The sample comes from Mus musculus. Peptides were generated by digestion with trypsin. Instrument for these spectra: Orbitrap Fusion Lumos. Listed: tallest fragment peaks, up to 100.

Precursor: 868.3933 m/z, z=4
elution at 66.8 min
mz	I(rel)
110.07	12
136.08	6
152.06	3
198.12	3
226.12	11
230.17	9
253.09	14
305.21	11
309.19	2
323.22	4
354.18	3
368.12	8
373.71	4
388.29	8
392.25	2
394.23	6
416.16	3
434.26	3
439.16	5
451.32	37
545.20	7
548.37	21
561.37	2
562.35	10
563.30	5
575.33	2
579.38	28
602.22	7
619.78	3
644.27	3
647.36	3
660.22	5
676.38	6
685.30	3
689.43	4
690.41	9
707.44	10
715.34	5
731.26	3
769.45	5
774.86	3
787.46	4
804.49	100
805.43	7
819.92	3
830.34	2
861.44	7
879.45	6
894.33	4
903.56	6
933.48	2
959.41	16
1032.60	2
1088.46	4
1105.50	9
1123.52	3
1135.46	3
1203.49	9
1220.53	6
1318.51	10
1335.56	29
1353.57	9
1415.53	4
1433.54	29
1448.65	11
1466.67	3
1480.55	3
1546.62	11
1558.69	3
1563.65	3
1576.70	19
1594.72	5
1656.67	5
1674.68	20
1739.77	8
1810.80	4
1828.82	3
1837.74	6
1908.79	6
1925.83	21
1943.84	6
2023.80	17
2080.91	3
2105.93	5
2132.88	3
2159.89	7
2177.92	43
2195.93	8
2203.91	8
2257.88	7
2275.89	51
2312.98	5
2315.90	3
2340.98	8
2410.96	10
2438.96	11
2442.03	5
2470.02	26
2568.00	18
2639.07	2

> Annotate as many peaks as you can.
[(110.07, "imm. H"), (136.08, "imm. Y"), (198.12, "internal PQ-CO"), (226.12, "internal PQ"), (253.09, "internal DH"), (305.21, "tag ion"), (309.19, "b3-H3PO4++"), (354.18, "internal PQQ"), (368.12, "internal DHD"), (373.71, "b4-H3PO4++"), (392.25, "b1+"), (394.23, "y4-NH3++"), (416.16, "internal HDY"), (439.16, "internal ADHD"), (451.32, "y1+"), (545.20, "internal HDYE"), (561.37, "y2-H2O+"), (562.35, "y2-NH3+"), (579.38, "y2+"), (689.43, "y3-H2O+"), (690.41, "y3-NH3+"), (707.44, "y3+"), (715.34, "b3+"), (787.46, "y4-NH3+"), (804.49, "y4+"), (861.44, "b5-H3PO4+"), (903.56, "y5+"), (959.41, "b5+"), (1032.60, "y6+"), (1088.46, "b6+"), (1105.50, "b7-H3PO4+"), (1203.49, "b7+"), (1220.53, "b8-H3PO4+"), (1318.51, "b8+"), (1335.56, "b9-H3PO4+"), (1415.53, "b9-H2O+"), (1433.54, "b9+"), (1448.65, "b10-H3PO4+"), (1546.62, "b10+"), (1576.70, "b11-H3PO4+"), (1656.67, "b11-H2O+"), (1674.68, "b11+"), (1739.77, "b12-H3PO4+"), (1810.80, "b13-H3PO4+"), (1837.74, "b12+"), (1908.79, "b13+"), (1925.83, "b14-H3PO4+"), (2023.80, "b14+"), (2177.92, "b16-H3PO4+"), (2257.88, "b16-H2O+"), (2275.89, "b16+"), (2340.98, "b17-H3PO4+"), (2410.96, "a17+"), (2438.96, "b17+"), (2470.02, "b18-H3PO4+"), (2568.00, "b18+")]

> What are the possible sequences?
[TMTpro]-SRS[Phospho]EDEDDDLQYADHDYEVPQQK[TMTpro]
Reliability: 98%
Runners-up: none in contention

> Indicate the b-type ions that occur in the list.
b1, b3, b5, b6, b7, b8, b9, b10, b11, b12, b13, b14, b16, b17 and b18.

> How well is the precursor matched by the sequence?
The error is -0.1 ppm relative to the theoretical m/z of 868.3934.